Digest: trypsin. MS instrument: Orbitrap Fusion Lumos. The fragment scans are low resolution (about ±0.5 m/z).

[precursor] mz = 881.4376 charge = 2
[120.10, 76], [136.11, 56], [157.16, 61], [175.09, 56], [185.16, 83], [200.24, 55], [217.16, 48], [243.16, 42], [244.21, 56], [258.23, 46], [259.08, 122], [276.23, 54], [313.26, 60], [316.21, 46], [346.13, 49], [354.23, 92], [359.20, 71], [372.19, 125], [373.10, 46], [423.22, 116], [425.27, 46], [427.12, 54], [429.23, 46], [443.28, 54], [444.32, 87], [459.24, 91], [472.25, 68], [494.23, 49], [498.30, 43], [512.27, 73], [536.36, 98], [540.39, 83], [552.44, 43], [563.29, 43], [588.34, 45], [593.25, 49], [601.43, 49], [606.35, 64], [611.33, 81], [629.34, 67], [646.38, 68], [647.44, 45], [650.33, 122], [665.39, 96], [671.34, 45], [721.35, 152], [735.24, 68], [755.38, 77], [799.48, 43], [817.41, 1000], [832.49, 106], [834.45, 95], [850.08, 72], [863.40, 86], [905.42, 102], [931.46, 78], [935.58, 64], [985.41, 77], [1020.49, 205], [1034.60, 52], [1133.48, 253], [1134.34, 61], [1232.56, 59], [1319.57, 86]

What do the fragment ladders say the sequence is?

Precursor: m/z 881.4376; charge: 2+; neutral mass: 1760.861 Da.

With water plus a proton (19.018) as the starting point, the y ladder from the C-terminus reads:
y1 175.09: +156.07 = R
y 563.29: +388.20 = an unresolved gap
y 650.33: +87.04 = S
y 721.35: +71.02 = A
y 834.45: +113.10 = L/I
y 905.42: +70.97 = A
y 1020.49: +115.07 = D
y 1133.48: +112.99 = L/I
y 1232.56: +99.08 = V
y 1319.57: +87.01 = S
Remaining mass between the last y ion and MH+: 442.30 = an unresolved gap

Series: b; read from: N-terminus; start: a proton (1.007):
b2 259.08: +258.07 = possibly E + E
b3 372.19: +113.11 = L/I
b4 443.28: +71.09 = A
b 629.34: +186.06 = a gap that could be W, or A + D, or E + G, or S + V

Result: <258.07>LASVLDALAS<388.20>R, incomplete where a mass is shown. L is written for L/I.

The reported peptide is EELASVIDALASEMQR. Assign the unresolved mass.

EE weighs 258.085, for the gap of 258.07.
EMQ weighs 388.142, for the gap of 388.20.
Its calculated mass is 1760.861 Da, and the precursor gives 1760.861.

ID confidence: 0.99
Ions assigned: 157.16 y1-H2O, 175.09 y1, 259.08 b2, 354.23 b3-H2O, 372.19 b3, 425.27 b4-H2O, 443.28 b4, 444.32 y8-H2O++, 512.27 b5-H2O, 563.29 y4, 601.43 a6, 611.33 b6-H2O, 629.34 b6, 650.33 y5, 721.35 y6, 817.41 y15++ or y7-NH3, 834.45 y7, 905.42 y8, 1020.49 y9, 1133.48 y10, 1134.34 y10 iso1, 1232.56 y11, 1319.57 y12